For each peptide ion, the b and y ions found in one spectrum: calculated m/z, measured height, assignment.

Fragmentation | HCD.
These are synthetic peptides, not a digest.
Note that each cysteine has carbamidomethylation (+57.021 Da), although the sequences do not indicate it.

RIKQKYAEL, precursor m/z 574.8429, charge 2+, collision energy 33
509.296 <100> = b_8++; 444.774 <55> = b_7++; 654.441 <34> = b_5; 817.504 <27> = b_6; 409.256 <26> = b_6++; 888.541 <21> = b_7; 526.346 <13> = b_4; 327.724 <12> = b_5++; 398.287 <9> = b_3; 261.145 <6> = y_2;
132.102 <6> = y_1; 1017.584 <5> = b_8; 270.192 <4> = b_2; 623.340 <4> = y_5; 332.182 <4> = y_3

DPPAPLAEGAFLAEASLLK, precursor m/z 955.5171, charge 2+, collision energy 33
213.087 <100> = b_2; 381.177 <90> = b_4; 1529.857 <80> = y_15; 765.432 <68> = y_15++; 310.140 <56> = b_3; 1319.721 <42> = y_13; 1119.641 <39> = y_11; 1248.683 <34> = y_12; 731.430 <22> = y_7; 991.582 <20> = y_9;
531.350 <19> = y_5; 844.514 <18> = y_8; 849.477 <16> = y_17++; 260.197 <16> = y_2; 147.113 <15> = y_1; 460.313 <14> = y_4; 662.351 <13> = b_7; 1432.805 <12> = y_14; 791.393 <11> = b_8; 660.393 <11> = y_6;
591.314 <11> = b_6; 1062.619 <9> = y_10; 478.230 <9> = b_5; 1600.895 <6> = y_16; 373.281 <6> = y_3; 1066.520 <6> = b_11; 800.951 <6> = y_16++; 1697.947 <5> = y_17; 919.452 <5> = b_10; 1179.604 <4> = b_12

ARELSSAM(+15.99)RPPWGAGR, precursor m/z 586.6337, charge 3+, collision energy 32
740.384 <100> = y_7; 509.759 <45> = b_9++; 370.696 <43> = y_7++; 643.331 <26> = y_6; 765.878 <25> = y_14++; 175.119 <24> = y_1; 715.373 <22> = b_7; 701.356 <18> = y_13++; 360.199 <13> = y_4; 448.746 <12> = y_8++;
644.336 <12> = b_6; 644.814 <12> = y_12++; 228.146 <12> = b_2; 728.362 <11> = b_13++; 792.391 <10> = b_15++; 558.285 <9> = b_10++; 357.188 <8> = b_3; 546.278 <8> = y_5; 322.169 <8> = y_6++; 601.298 <7> = y_11++;
470.272 <7> = b_4; 522.264 <7> = y_9++; 763.880 <5> = b_14++; 557.782 <4> = y_10++; 862.409 <3> = b_8; 431.708 <3> = b_8++; 232.140 <3> = y_2; 322.672 <3> = b_6++

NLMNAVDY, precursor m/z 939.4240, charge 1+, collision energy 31
544.255 <100> = b_5; 228.134 <55> = b_2; 359.175 <46> = b_3; 473.218 <23> = b_4; 581.257 <23> = y_5; 643.323 <21> = b_6; 758.350 <8> = b_7; 396.177 <7> = y_3; 712.297 <6> = y_6; 297.108 <6> = y_2;
467.214 <2> = y_4; 182.081 <2> = y_1

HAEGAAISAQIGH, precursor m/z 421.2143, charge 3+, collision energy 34
537.242 <100> = b_6; 213.098 <68> = y_2; 156.077 <67> = y_1; 466.204 <53> = b_5; 209.103 <34> = b_2; 326.182 <30> = y_3; 612.310 <29> = y_6; 525.272 <14> = b_11++; 525.278 <14> = y_5; 395.167 <11> = b_4;
338.146 <8> = b_3; 650.326 <8> = b_7; 454.241 <7> = y_4; 269.124 <3> = b_6++; 369.182 <2> = b_8++; 263.143 <2> = y_5++; 737.358 <2> = b_8; 227.624 <1> = y_4++; 725.394 <1> = y_7; 233.606 <1> = b_5++;
325.666 <1> = b_7++

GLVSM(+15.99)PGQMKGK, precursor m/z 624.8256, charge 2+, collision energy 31
745.403 <100> = y_7; 147.113 <47> = y_1; 979.470 <33> = y_9; 204.134 <27> = y_2; 171.113 <26> = b_2; 490.239 <17> = y_9++; 648.350 <17> = y_6; 596.315 <16> = y_11++; 539.773 <12> = y_10++; 270.181 <11> = b_3;
446.723 <10> = y_8++; 1078.538 <10> = y_10; 332.229 <8> = y_3; 357.213 <8> = b_4